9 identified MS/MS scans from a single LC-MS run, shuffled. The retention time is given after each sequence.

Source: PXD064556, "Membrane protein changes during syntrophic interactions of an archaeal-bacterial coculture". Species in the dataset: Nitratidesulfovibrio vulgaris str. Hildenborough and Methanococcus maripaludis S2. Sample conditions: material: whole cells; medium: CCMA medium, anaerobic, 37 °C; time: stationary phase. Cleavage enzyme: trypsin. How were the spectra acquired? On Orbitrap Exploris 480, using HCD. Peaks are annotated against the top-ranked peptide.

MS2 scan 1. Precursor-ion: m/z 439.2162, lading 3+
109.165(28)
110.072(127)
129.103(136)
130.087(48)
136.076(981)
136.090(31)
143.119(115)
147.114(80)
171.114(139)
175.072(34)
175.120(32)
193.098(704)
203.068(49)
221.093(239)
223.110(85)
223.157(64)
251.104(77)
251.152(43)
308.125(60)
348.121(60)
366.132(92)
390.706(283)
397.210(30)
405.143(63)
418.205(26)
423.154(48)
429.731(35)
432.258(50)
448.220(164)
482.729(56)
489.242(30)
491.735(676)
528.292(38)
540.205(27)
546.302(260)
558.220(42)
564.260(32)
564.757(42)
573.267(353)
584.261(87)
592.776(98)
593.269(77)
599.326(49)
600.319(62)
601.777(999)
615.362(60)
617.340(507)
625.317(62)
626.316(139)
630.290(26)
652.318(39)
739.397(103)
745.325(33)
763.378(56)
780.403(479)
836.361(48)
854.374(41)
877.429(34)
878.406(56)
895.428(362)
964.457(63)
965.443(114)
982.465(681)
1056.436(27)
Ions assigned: 147.114 (y1), 432.258 (y3), 546.302 (y4), 617.340 (y5), 780.403 (y6), 390.706 (y6^2), 895.428 (y7), 448.220 (y7^2), 982.465 (y8), 491.735 (y8^2), 573.267 (y9^2), 601.777 (y10^2), 171.114 (b2), 129.103 (y1-18), 130.087 (y1-17), 528.292 (y4-18), 599.326 (y5-18), 600.319 (y5-17), 763.378 (y6-17), 878.406 (y7-17), 964.457 (y8-18), 965.443 (y8-17), 482.729 (y8-18^2), 564.260 (y9-18^2), 564.757 (y9-17^2), 592.776 (y10-18^2), 593.269 (y10-17^2), 143.119 (a2), 175.072 (int(SD-28)), 193.098 (int(GY-28)), 203.068 (int(SD)), 221.093 (int(GY)), 223.110 (int(YS-28)), 251.104 (int(YS)), 308.125 (int(GYS)), 348.121 (int(YSD-18)), 366.132 (int(YSD)), 423.154 (int(GYSD)), 136.076 (immonium Y)
Leading candidate: LGYSDYANREK (confidence 99%)
Retention time: 14.2 min

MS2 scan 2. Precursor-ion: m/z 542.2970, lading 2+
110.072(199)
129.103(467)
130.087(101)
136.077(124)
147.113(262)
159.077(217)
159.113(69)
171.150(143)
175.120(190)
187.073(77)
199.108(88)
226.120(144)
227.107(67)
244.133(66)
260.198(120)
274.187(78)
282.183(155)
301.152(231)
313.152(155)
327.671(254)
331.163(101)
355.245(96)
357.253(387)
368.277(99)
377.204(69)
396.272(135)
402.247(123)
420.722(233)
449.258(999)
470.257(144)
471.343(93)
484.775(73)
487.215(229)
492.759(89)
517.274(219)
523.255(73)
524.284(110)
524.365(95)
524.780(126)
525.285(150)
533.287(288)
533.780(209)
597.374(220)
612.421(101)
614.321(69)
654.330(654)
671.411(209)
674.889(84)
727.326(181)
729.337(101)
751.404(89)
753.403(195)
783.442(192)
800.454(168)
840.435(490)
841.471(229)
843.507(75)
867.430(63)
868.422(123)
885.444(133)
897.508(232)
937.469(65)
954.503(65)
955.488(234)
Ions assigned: 147.113 (y1), 260.198 (y2), 357.253 (y3), 671.411 (y6), 800.454 (y7), 897.508 (y8), 449.258 (y8^2), 484.775 (y9^2), 187.073 (b2), 727.326 (b7), 937.469 (b9), 129.103 (y1-18), 130.087 (y1-17), 159.077 (a2), 533.287 (prec-18^2), 533.780 (prec-17^2)
Leading candidate: DAPEAKDPIK (confidence 90%)
Retention time: 10.1 min

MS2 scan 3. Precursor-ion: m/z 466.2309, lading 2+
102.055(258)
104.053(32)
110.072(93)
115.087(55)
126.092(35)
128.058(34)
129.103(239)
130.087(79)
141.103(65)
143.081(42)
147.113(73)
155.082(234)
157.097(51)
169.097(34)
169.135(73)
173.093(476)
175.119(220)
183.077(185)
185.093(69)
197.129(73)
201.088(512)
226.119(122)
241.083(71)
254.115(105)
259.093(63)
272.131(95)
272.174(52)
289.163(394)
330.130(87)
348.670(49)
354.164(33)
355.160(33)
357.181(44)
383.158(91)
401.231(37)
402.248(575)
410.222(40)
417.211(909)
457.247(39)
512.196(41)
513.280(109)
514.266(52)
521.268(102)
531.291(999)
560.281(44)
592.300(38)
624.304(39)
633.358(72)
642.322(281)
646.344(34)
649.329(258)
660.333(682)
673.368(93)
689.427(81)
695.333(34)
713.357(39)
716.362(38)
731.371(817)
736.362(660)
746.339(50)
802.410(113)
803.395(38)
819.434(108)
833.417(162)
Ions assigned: 175.119 (y1), 289.163 (y2), 402.248 (y3), 531.291 (y4), 660.333 (y5), 731.371 (y6), 802.410 (y7), 201.088 (b2), 513.280 (y4-18), 514.266 (y4-17), 642.322 (y5-18), 713.357 (y6-18), 357.181 (y6-18^2), 183.077 (b2-18), 254.115 (b3-18), 383.158 (b4-18), 512.196 (b5-18), 102.055 (a1), 173.093 (a2), 115.087 (int(AA-28)), 143.081 (int(AA)), 241.083 (int(EE-18)), 259.093 (int(EE)), 330.130 (int(AEE))
Leading candidate: EAAEEINR (confidence 99%)
Retention time: 8.7 min

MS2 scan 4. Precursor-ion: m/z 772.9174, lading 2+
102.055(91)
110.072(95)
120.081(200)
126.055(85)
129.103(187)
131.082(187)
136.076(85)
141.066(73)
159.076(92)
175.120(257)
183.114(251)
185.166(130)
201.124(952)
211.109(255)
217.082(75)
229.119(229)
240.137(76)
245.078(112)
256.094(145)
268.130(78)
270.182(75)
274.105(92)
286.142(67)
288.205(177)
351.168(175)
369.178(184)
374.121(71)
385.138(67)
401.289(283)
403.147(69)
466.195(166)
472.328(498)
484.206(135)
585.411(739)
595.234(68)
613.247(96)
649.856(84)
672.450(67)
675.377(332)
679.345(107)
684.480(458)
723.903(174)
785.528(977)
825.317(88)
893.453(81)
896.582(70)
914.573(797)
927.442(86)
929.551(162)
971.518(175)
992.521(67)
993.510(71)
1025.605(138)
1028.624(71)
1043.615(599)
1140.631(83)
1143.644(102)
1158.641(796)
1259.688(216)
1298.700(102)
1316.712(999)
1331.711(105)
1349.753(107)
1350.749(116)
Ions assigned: 175.120 (y1), 288.205 (y2), 401.289 (y3), 472.328 (y4), 585.411 (y5), 684.480 (y6), 785.528 (y7), 914.573 (y8), 1043.615 (y9), 1158.641 (y10), 1259.688 (y11), 1316.712 (y12), 229.119 (b2), 286.142 (b3), 1025.605 (y9-18), 1140.631 (y10-18), 1298.700 (y12-18), 649.856 (y12-18^2), 211.109 (b2-18), 268.130 (b3-18), 369.178 (b4-18), 484.206 (b5-18), 613.247 (b6-18), 102.055 (a1), 201.124 (a2), 131.082 (int(GT-28)), 141.066 (int(GT-18)), 159.076 (int(GT)), 217.082 (int(TD)), 245.078 (int(DE)), 256.094 (int(GTD-18)), 274.105 (int(GTD)), 374.121 (int(DEE)), 403.147 (int(GTDE))
Leading candidate: EVGTDEETVLALLR (confidence 99%)
Likely also present: VLGMDVDAAGLITLR (2+, m/z 772.43): 270.182 (b3), 929.551 (y9), 1143.644 (y11), 1331.711 (y13)
Retention time: 41.4 min

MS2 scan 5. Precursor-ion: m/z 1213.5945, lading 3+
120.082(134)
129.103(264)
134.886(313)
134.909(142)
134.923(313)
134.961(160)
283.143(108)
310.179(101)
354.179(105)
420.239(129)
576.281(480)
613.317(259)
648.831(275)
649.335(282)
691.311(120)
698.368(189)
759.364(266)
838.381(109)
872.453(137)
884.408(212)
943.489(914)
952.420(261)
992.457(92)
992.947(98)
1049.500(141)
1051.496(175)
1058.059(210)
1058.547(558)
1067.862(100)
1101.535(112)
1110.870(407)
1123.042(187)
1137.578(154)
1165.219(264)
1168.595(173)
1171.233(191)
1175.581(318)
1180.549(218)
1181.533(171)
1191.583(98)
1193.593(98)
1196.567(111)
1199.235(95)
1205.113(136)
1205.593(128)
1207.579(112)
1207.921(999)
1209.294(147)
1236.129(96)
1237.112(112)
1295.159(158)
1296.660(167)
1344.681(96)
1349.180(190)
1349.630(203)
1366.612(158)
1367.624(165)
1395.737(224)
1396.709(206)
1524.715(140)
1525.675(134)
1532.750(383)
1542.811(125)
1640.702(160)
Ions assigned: 310.179 (y2), 576.281 (y4), 691.311 (y5), 838.381 (y6), 952.420 (y7), 1051.496 (y8), 1180.549 (y9), 1366.612 (y10), 1524.715 (y12), 884.408 (y14^2), 992.457 (y16^2), 1207.579 (y20^2), 759.364 (b7), 872.453 (b8), 943.489 (b9), 1168.595 (b12), 613.317 (b13^2), 1296.660 (b14), 648.831 (b14^2), 1395.737 (b15), 698.368 (b15^2), 1542.811 (b16), 1058.059 (b21^2), 129.103 (y1-18), 1207.921 (prec-17^3), 283.143 (int(PGAG)), 354.179 (int(PGAGA)), 120.082 (immonium F), 649.335 (b14^2 M+1), 1367.624 (y10 M+1)
Leading candidate: DTTLRGDLAPGAGAVFLTDKDSAWEVNFDHEYK (confidence 99%)
Retention time: 35.5 min

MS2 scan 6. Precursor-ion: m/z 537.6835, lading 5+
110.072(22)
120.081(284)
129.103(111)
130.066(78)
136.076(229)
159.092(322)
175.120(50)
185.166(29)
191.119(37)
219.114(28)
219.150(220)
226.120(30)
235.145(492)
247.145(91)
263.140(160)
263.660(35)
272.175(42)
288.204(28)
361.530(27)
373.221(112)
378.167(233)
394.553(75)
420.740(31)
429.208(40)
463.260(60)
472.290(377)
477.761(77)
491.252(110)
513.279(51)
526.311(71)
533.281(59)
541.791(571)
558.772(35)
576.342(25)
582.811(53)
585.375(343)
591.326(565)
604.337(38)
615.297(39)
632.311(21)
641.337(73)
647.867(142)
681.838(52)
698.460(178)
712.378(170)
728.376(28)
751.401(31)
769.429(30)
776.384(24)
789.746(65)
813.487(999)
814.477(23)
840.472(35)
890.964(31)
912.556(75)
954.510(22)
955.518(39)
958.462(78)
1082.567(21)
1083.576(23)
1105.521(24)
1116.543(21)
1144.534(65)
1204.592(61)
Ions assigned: 175.120 (y1), 288.204 (y2), 526.311 (y4), 263.660 (y4^2), 641.337 (y5), 712.378 (y6), 840.472 (y7), 420.740 (y7^2), 954.510 (y8), 477.761 (y8^2), 513.279 (y9^2), 1082.567 (y10), 541.791 (y10^2), 361.530 (y10^3), 591.326 (y11^2), 394.553 (y11^3), 647.867 (y12^2), 890.964 (y17^2), 751.401 (y21^3), 789.746 (y22^3), 247.145 (b2), 776.384 (b7), 1204.592 (b12), 533.281 (y10-17^2), 582.811 (y11-17^2), 219.150 (a2), 191.119 (int(FA-28)), 219.114 (int(FA)), 429.208 (int(NKAD)), 110.072 (immonium H), 120.081 (immonium F), 159.092 (immonium W), 1083.576 (y10 M+1)
Leading candidate: VFADTELKGDAGWIVGANKADTHLR (confidence 99%)
Likely also present: YVDLIVTPR (2+, m/z 538.32): 263.140 (b2), 272.175 (y2), 373.221 (y3), 378.167 (b3), 472.290 (y4), 491.252 (b4), 585.375 (y5), 604.337 (b5), 698.460 (y6), 813.487 (y7), 912.556 (y8)
Retention time: 27.9 min

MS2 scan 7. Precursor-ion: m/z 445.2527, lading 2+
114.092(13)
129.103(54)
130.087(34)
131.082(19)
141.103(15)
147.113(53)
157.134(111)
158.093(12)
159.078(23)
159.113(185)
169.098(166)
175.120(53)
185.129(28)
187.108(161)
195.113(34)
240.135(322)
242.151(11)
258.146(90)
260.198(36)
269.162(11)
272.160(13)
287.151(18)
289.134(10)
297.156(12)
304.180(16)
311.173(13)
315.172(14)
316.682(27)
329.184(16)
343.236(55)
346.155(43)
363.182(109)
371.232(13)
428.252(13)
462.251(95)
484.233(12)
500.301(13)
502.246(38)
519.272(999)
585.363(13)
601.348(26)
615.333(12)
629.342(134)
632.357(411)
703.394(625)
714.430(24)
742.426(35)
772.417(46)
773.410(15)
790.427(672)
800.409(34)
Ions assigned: 175.120 (y1), 363.182 (y3), 462.251 (y4), 519.272 (y5), 632.357 (y6), 316.682 (y6^2), 703.394 (y7), 790.427 (y8), 187.108 (b2), 258.146 (b3), 371.232 (b4), 428.252 (b5), 158.093 (y1-17), 289.134 (y2-17), 346.155 (y3-17), 502.246 (y5-17), 615.333 (y6-17), 772.417 (y8-18), 169.098 (b2-18), 240.135 (b3-18), 159.113 (a2), 343.236 (a4), 131.082 (int(SA-28)), 157.134 (int(AI-28)), 159.078 (int(SA)), 185.129 (int(AI)), 242.151 (int(AIG)), 272.160 (int(SAI)), 329.184 (int(SAIG))
Leading candidate: VSAIGVGMR (confidence 99%)
Retention time: 17.9 min

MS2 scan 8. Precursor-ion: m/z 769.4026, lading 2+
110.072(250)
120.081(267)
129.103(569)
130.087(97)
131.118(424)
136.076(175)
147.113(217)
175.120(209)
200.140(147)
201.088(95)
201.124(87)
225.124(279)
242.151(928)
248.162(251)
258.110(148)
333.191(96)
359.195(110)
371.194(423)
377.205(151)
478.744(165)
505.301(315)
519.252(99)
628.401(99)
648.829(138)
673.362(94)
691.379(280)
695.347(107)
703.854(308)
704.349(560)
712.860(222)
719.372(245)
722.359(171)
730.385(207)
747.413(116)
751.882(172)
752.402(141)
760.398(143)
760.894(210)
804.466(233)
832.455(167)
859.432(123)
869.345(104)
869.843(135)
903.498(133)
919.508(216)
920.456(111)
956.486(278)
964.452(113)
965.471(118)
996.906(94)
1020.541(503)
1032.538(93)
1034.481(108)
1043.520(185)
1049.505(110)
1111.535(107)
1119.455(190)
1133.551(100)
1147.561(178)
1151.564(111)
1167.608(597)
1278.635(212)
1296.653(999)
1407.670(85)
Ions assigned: 147.113 (y1), 248.162 (y2), 377.205 (y3), 505.301 (y4), 691.379 (y5), 804.466 (y6), 1020.541 (y8), 1167.608 (y9), 1296.653 (y10), 648.829 (y10^2), 712.860 (y11^2), 242.151 (b2), 371.194 (b3), 129.103 (y1-18), 130.087 (y1-17), 359.195 (y3-18), 1278.635 (y10-18), 703.854 (y11-18^2), 704.349 (y11-17^2), 225.124 (b2-17), 760.398 (prec-18^2), 760.894 (prec-17^2), 258.110 (int(QE)), 120.081 (immonium F)
Leading candidate: IQEFTDLWKETK (confidence 99%)
Likely also present: LMLSHGYYSVISPEGGAAIEGR (3+, m/z 769.73): 175.120 (y1), 673.362 (y7), 730.385 (y8), 859.432 (y9), 956.486 (y10), 1043.520 (y11), 1151.564 (b10)
Retention time: 29.8 min

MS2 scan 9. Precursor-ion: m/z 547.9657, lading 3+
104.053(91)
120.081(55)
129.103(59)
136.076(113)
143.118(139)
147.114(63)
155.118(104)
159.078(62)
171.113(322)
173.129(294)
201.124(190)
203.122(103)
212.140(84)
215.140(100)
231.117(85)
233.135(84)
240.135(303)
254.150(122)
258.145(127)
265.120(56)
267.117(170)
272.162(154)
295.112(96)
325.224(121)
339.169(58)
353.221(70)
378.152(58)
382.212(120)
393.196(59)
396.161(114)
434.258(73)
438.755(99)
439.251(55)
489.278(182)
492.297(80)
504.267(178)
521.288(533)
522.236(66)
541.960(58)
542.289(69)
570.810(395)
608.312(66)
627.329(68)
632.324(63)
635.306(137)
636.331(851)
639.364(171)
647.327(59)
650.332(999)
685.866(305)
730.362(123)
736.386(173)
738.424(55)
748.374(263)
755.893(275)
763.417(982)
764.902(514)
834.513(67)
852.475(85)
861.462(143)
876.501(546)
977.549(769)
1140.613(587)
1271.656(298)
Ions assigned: 147.114 (y1), 434.258 (y3), 521.288 (y4), 650.332 (y5), 763.417 (y6), 382.212 (y6^2), 876.501 (y7), 438.755 (y7^2), 977.549 (y8), 489.278 (y8^2), 1140.613 (y9), 570.810 (y9^2), 1271.656 (y10), 636.331 (y10^2), 685.866 (y11^2), 736.386 (y12^2), 764.902 (y13^2), 171.113 (b2), 272.162 (b3), 129.103 (y1-18), 504.267 (y4-17), 632.324 (y5-18), 627.329 (y10-18^2), 755.893 (y13-18^2), 254.150 (b3-18), 353.221 (b4-18), 647.327 (b6-18), 861.462 (b8-18), 143.118 (a2), 541.960 (prec-18^3), 542.289 (prec-17^3), 159.078 (int(GT)), 173.129 (int(TV-28)), 201.124 (int(TV)), 203.122 (int(VM-28)), 215.140 (int(TL)), 231.117 (int(VM)), 240.135 (int(GTV-18)), 258.145 (int(GTV)), 265.120 (int(YT)), 267.117 (int(MY-28)), 295.112 (int(MY)), 378.152 (int(MYT-18)), 396.161 (int(MYT)), 104.053 (immonium M), 136.076 (immonium Y)
Leading candidate: LGTVMYTLLESMRK (confidence 99%)
Retention time: 39.4 min